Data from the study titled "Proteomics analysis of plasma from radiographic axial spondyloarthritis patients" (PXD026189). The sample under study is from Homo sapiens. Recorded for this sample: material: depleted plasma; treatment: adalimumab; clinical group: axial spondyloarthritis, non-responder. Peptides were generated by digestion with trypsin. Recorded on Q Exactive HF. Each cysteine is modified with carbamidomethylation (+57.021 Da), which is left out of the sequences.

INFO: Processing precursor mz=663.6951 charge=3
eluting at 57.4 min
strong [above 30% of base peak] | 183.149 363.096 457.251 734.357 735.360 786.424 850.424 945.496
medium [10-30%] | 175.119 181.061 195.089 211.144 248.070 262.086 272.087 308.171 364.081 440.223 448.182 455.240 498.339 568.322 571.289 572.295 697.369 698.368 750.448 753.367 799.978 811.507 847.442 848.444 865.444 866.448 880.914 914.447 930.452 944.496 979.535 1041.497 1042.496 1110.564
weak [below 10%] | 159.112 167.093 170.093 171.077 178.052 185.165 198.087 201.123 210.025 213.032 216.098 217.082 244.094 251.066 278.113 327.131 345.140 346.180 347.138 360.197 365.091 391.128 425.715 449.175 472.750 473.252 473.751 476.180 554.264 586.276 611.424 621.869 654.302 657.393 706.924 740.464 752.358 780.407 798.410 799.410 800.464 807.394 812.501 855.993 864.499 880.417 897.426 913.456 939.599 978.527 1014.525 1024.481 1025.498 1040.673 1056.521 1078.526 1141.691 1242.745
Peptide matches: {"NM[Oxidation]EVSVATTTKAQ[Deamidated]IPILR": "strong, 90%"}
Elemental formula: C85H149N23O29S
Calculated monoisotopic mass: 1988.0612 Da
Bonds covered: 13 of 17
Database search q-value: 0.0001
Observed mass: 1988.063 Da
Residues whose order the peaks leave open: N1-M2, P15-L17
Assigned peaks: 175.12 -> y1, 198.09 -> b2-CH4SO, 262.09 -> b2, 327.13 -> b3-CH4SO, 391.13 -> b3, 498.34 -> y4, 611.42 -> y5, 621.87 -> y11^2, 657.39 -> y12^2, 706.92 -> y13^2, 740.46 -> y6, 750.45 -> y14^2, 799.98 -> y15^2, 811.51 -> y7, 855.99 -> y16-NH3^2, 864.50 -> y16^2, 939.60 -> y8, 1141.69 -> y10, 1242.75 -> y11